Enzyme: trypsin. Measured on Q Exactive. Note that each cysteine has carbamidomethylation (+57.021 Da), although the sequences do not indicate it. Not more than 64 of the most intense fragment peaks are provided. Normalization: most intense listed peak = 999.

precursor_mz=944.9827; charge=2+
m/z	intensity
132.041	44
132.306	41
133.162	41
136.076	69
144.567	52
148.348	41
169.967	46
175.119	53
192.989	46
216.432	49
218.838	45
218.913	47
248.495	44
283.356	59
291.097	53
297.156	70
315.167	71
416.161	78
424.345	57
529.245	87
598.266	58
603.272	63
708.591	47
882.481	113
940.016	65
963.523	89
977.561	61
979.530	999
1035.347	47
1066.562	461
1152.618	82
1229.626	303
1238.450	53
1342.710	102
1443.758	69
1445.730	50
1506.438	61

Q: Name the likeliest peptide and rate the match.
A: LSNMTLYSPPPTNLQGR
Certainty: very strong

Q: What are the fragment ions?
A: 136.076: immonium Y; 175.119: y1; 297.156: b3-H2O; 315.167: b3; 529.245: b5-H2O; 882.481: y8; 979.530: y9; 1066.562: y10; 1229.626: y11; 1342.710: y12; 1443.758: y13